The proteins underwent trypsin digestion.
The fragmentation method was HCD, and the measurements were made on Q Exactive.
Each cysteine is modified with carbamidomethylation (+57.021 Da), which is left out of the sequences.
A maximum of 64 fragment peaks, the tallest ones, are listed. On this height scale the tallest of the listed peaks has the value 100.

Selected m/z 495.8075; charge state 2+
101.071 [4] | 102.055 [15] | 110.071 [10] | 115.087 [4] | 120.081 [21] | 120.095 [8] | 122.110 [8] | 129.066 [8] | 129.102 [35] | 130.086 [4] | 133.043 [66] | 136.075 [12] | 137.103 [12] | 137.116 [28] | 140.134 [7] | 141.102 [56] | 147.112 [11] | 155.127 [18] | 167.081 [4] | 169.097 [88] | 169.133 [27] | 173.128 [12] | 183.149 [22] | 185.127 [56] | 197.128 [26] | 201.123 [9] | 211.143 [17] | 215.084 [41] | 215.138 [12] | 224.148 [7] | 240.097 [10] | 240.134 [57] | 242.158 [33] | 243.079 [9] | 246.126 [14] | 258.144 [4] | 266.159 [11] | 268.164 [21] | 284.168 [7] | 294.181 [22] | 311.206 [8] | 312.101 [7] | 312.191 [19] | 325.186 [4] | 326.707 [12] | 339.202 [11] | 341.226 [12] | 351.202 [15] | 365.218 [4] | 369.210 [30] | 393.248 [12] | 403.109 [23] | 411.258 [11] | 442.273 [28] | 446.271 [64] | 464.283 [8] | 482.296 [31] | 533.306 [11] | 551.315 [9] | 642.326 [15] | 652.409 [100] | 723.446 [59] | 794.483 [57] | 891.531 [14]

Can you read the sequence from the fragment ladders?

The precursor sits at m/z 495.8075 with charge 2+, so the neutral mass is 989.600 Da.

The y series goes from the C-terminus, and its starting value is water plus a proton (19.018):
y1 155.127: +136.109 = K(+8.01)
y2 242.158: +87.031 = S
y3 341.226: +99.068 = V
y4 442.273: +101.047 = T
y6 652.409: +210.136 = possibly L/I + P
y7 723.446: +71.037 = A
y8 794.483: +71.037 = A
y9 891.531: +97.048 = P
Whole peptide (MH+) minus the last y ion: 99.08 = V

b series, N-terminal end first, starting from the mass of a proton (1.007):
b2 197.128: +196.121 = possibly P + V
b3 268.164: +71.036 = A
b4 339.202: +71.038 = A

The steps fix VPAA<gap 210.136>TVSK(+8), where a mass stands for residues that they leave open.

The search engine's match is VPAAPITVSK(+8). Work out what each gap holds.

210.136 = PI (calculated 210.137)
The peptide's calculated mass is 989.600 Da.

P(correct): 99%
Peak annotations: y1-18 (137.12); y1 (155.13); a2 (169.13); b2 (197.13); y2-18 (224.15); int. PAA (240.13); y2 (242.16); b3 (268.16); int. PIT-18 (294.18); a4 (311.21); int. PIT (312.19); y6(2+) (326.71); b4 (339.20); y3 (341.23); int. PITV (411.26); y4 (442.27); y9(2+) (446.27); int. PAAPIT (551.32); y6 (652.41); y7 (723.45); y8 (794.48); y9 (891.53)